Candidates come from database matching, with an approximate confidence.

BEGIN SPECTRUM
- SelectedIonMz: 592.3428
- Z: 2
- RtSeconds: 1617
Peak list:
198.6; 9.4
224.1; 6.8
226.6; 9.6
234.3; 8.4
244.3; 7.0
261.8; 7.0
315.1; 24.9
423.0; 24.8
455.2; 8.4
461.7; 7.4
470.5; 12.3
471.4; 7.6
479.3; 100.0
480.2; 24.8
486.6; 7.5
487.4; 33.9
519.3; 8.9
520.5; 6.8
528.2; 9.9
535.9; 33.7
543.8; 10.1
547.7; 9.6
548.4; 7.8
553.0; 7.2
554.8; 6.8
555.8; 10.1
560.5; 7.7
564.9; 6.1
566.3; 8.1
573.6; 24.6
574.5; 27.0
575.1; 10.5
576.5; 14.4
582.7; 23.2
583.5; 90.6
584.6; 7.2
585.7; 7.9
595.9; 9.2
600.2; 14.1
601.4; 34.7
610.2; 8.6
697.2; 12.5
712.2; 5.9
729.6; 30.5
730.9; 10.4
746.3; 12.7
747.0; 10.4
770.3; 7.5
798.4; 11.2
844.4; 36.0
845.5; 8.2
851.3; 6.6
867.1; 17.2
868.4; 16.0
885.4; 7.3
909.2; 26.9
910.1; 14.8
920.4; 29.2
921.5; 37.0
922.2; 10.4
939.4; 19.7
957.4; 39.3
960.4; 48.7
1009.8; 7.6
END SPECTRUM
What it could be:
1. LLLDKNTPNR (99%)
PTMs: none | Formula: C51H90N16O16 | Theoretical neutral mass: 1182.6721 Da | Mass error: -0.9 ppm | Intensity explained: 33% | Cleavages seen: 8 of 9 | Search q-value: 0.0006 | From protein: Adenylyl-sulfate reductase subunit alpha (aprA, A0ABQ0E4A1) | Taxon: Desulfovibrio falkowii
Fragment matches:
423.0: y7++
455.2: b4+
479.3: y8++
487.4: y4+
535.9: y9++
601.4: y5+
729.6: y6+
798.4: b7+
844.4: y7+
845.5: y7+ isotope
957.4: y8+
1009.8: b9+

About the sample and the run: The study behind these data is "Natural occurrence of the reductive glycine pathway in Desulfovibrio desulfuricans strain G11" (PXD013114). The material is from Desulfovibrio falkowii. Sample details: strain: G11 (DSM 7057); material: cells; medium: heterotrophic (acetate/H2/CO2/sulphate); time: late exponential phase. The digest was prepared with trypsin. The mass spectrometer used was LTQ Orbitrap, with CID as the fragmentation method. MS2 resolution: low (0.5 m/z tolerance).